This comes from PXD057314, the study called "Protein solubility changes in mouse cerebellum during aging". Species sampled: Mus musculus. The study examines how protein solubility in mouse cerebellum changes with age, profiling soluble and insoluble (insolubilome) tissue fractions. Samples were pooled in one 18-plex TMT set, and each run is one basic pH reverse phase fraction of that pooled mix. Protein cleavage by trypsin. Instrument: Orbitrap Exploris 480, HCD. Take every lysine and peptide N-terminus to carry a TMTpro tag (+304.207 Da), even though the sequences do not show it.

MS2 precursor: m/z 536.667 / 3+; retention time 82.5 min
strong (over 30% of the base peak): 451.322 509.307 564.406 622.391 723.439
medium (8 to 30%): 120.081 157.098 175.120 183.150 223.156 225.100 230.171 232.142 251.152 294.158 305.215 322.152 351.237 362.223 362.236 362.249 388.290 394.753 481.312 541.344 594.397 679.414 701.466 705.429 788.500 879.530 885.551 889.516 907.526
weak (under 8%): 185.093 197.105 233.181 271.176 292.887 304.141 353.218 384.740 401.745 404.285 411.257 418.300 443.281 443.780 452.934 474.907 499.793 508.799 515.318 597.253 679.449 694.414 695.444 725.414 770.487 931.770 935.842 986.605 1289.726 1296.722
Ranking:
  GFITPSHLK, probability 99%
Chemical formula: C63[13C]14H124N14[15N]4O18 | Calculated monoisotopic mass: 1606.9692 Da | Intensity explained: 76% | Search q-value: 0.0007 | Neutral mass: 1606.979 Da | Stretches of unproven order: none
Ions assigned: 451.322 -> y1, 564.406 -> y2, 701.466 -> y3, 351.237 -> y3++, 788.500 -> y4, 394.753 -> y4++, 885.551 -> y5, 443.281 -> y5++, 986.605 -> y6, 362.236 -> b1, 509.307 -> b2, 622.391 -> b3, 723.439 -> b4, 907.526 -> b6, 770.487 -> y4-H2O, 541.344 -> y7-H2O++, 705.429 -> b4-H2O, 889.516 -> b6-H2O, 481.312 -> a2, 594.397 -> a3, 695.444 -> a4, 879.530 -> a6, 157.098 -> int(PS-CO), 185.093 -> int(PS), 197.105 -> int(SH-CO), 223.156 -> int(HL-CO), 225.100 -> int(SH), 251.152 -> int(HL), 304.141 -> int(PSH-H2O), 322.152 -> int(PSH), 120.081 -> imm(F), 305.215 -> tag ion